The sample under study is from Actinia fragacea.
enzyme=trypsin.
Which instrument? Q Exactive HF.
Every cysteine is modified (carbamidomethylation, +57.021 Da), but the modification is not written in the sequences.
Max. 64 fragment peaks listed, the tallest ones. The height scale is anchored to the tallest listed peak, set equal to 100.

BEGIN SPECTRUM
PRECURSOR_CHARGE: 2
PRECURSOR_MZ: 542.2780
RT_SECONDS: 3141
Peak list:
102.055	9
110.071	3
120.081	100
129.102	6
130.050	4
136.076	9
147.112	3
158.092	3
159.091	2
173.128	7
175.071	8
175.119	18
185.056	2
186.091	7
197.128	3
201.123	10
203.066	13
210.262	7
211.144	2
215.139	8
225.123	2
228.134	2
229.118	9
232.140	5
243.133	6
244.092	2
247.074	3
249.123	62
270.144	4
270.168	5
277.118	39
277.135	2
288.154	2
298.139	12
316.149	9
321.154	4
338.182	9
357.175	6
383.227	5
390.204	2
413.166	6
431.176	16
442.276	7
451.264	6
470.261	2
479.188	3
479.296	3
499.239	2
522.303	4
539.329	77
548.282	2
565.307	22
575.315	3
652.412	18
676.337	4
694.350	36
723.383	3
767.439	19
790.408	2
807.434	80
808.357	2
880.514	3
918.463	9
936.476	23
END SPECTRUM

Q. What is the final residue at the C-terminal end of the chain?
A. Arginine, i.e. R.

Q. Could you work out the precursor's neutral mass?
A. 1082.541 Da, found by subtracting 1.00728 from the m/z and multiplying the difference by 2.

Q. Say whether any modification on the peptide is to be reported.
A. No, none to report.

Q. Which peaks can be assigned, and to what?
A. 175.119: y1 | 338.182: y2 | 451.264: y3 | 565.307: y4 | 694.350: y5 | 807.434: y6 | 936.476: y7 | 277.118: b2 | 390.204: b3 | 158.092: y1-NH3 | 321.154: y2-NH3 | 548.282: y4-NH3 | 676.337: y5-H2O | 790.408: y6-NH3 | 918.463: y7-H2O | 249.123: a2 | 215.139: internal-EL-CO | 225.123: internal-EL-H2O | 228.134: internal-NL | 243.133: internal-EL | 244.092: internal-EN | 357.175: internal-LEN | 470.261: internal-LENL | 102.055: immonium E | 120.081: immonium F | 136.076: immonium Y

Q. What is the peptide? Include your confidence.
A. {"FELENLYR": "99%"}

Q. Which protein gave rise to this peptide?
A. Major antigen-like (LOC116302482, A0A6P8ILJ0, Actinia tenebrosa), residues 1230 to 1237.